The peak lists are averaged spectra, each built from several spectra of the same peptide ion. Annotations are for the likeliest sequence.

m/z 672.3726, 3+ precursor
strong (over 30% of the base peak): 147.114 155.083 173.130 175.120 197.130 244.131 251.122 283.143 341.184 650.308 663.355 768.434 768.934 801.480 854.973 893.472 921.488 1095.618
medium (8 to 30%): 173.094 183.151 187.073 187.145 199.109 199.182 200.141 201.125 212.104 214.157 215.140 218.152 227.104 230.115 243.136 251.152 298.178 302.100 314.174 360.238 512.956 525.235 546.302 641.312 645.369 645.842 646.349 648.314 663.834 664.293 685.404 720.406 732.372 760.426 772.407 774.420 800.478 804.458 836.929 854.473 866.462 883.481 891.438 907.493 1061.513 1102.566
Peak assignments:
y1: 175.120
b2: 199.109
y3: 360.238
y5: 546.302
y6: 645.369
y7: 774.420
y8: 921.488
Putative peptide: TPGRTQLINLFEVADGKR
Confidence: 90%
Also possible: -
Formula: C88H147N27O27 | Calculated mass: 2014.0960 Da | Cleavages seen: 7 of 17 | From protein: Probable GTP-binding protein EngB (engB, P0A6P7) | Position in protein: 58-75

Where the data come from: Organism: Escherichia coli. Fragmentation method: HCD.